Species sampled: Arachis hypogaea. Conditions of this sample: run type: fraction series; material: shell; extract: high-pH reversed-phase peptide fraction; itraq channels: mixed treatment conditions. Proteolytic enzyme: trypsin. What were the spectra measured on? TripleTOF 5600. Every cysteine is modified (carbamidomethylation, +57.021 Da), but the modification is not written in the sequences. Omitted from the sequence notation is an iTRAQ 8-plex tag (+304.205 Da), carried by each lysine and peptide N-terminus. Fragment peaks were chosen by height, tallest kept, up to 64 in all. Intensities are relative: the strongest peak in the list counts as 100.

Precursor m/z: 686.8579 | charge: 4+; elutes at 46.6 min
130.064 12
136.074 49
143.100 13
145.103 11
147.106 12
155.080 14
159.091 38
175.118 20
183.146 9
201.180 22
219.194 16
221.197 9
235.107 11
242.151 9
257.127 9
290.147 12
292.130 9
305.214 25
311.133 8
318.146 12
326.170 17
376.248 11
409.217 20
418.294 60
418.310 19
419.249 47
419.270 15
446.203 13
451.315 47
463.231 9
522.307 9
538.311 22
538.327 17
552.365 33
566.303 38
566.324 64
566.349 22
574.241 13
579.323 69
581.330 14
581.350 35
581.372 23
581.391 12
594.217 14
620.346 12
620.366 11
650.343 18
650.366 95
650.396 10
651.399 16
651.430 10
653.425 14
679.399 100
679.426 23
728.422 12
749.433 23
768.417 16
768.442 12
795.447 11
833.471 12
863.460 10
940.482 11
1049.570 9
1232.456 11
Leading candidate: NFLPGYQQAVTGDWNVAGIAYR
How sure: confident, 99%
Modifications: only the fixed ones; Molecular formula: C119[13C]7H186N33[15N]O35; Theoretical neutral mass: 2743.4025 Da; Mass error: -0.0 ppm; From protein: Formate dehydrogenase, mitochondrial (Ahy_A05g022553, A0A444Z225)
Ion assignments:
* 136.074 = imm Y
* 155.080 = internal PG
* 159.091 = imm W
* 175.118 = y1
* 235.107 = internal AY
* 242.151 = internal AGI
* 292.130 = internal YQ
* 318.146 = internal PGY
* 409.217 = y3
* 419.249 = b1
* 446.203 = internal PGYQ
* 522.307 = y4
* 538.327 = a2
* 566.324 = b2
* 579.323 = y5
* 650.366 = y6
* 679.399 = b3
* 749.433 = y7
* 833.471 = b5
* 863.460 = y8
* 1049.570 = y9